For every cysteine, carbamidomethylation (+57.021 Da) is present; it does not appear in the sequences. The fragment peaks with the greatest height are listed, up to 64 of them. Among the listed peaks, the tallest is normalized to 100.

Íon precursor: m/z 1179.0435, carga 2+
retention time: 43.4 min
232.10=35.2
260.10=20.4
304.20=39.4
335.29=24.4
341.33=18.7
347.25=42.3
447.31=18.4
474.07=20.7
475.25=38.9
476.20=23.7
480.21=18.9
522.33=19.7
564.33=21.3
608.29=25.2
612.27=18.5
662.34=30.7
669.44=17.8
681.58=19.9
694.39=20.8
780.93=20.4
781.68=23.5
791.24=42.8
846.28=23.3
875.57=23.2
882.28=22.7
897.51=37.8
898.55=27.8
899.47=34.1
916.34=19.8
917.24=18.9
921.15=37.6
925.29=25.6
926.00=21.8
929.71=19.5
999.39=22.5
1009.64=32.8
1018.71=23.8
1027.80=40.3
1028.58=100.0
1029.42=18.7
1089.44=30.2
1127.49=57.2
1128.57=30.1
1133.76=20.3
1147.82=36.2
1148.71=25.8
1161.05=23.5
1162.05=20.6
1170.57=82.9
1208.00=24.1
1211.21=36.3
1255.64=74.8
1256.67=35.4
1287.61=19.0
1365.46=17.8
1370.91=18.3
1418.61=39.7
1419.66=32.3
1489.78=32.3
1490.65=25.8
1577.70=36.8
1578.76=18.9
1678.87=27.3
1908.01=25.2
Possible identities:
- GFVFGTATSAYQVEGETHQDGR (very strong, 99%)
Monoisotopic mass: 2356.0720 Da | Precursor error: +0.2 ppm | Explained intensity: 40% | Bond coverage: 11 of 21 | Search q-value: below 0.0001 | Observed mass: 2356.072 Da
Peak assignments:
| m/z | ion |
|---|---|
| 232.10 | y2 |
| 347.25 | y3 |
| 475.25 | y4 |
| 612.27 | y5 |
| 899.47 | y8 |
| 1028.58 | y9 |
| 1127.49 | y10 |
| 1255.64 | y11 |
| 1418.61 | y12 |
| 1489.78 | y13 |
| 1027.80 | y19++ |
| 304.20 | b3 |
| 1018.71 | y19-H2O++ |
| 662.34 | b7-H2O |
| 480.21 | a5 |
| 1029.42 | y9 isotope |
| 1128.57 | y10 isotope |
| 1256.67 | y11 isotope |
| 1419.66 | y12 isotope |
| 1490.65 | y13 isotope |

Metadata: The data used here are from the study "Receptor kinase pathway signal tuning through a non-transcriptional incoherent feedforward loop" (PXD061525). In terms of species, the sample is from Arabidopsis thaliana. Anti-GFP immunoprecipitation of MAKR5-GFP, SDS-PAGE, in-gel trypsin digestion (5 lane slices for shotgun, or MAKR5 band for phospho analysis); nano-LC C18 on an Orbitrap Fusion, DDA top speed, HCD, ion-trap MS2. Sample conditions: treatment: CLE45 peptide; material: roots; dose: 20 nM; time: 3 h treatment; extract: anti-GFP immunoprecipitate, gel lane 15-250 kDa. Digest: trypsin. The experiment used Orbitrap Fusion as its mass spectrometer. Expect fragment mass errors of up to 0.5 m/z.